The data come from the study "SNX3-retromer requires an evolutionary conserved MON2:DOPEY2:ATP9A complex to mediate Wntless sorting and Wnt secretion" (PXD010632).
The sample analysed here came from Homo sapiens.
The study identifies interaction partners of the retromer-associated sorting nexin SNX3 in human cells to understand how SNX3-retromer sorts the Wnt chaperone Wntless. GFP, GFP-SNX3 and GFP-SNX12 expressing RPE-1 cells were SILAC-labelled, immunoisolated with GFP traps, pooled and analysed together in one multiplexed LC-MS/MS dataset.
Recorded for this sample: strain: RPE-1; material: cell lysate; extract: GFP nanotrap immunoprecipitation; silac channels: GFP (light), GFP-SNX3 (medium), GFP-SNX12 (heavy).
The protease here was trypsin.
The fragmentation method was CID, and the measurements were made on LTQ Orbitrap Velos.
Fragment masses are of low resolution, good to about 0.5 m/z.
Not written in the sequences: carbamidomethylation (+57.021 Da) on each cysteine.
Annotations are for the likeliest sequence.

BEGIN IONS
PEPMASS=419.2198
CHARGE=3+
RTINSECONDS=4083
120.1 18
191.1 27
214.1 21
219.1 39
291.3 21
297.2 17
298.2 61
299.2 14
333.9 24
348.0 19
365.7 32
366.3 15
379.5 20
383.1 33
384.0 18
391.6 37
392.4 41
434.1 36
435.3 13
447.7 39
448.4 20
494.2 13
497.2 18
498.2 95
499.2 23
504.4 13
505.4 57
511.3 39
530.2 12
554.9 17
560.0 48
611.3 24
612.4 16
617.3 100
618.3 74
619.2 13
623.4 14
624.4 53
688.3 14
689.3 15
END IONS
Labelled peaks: y2 +FK[Label:2H(4)] 298.2 | y3++ +E 214.1 | y5 +IA 611.3 | y7++ +HF 448.4 | y8++ +N 505.4 | y9++ +V 554.9 | a2 219.1 | y4 or b4 498.2 | immonium F 120.1
Proposed peptide: M[Oxidation]VNHFIAEFK[Label:2H(4)], 99%
Chemical formula: C58H82[2H]4N14O15S; Monoisotopic mass: 1254.6369 Da; Precursor error: +0.5 ppm; Intensity explained: 29%; Bonds covered: 6 of 9; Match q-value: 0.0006; Species: Homo sapiens; Observed mass: 1254.638 Da; Order taken from the database: H4-F5, I6-A7, F9-K10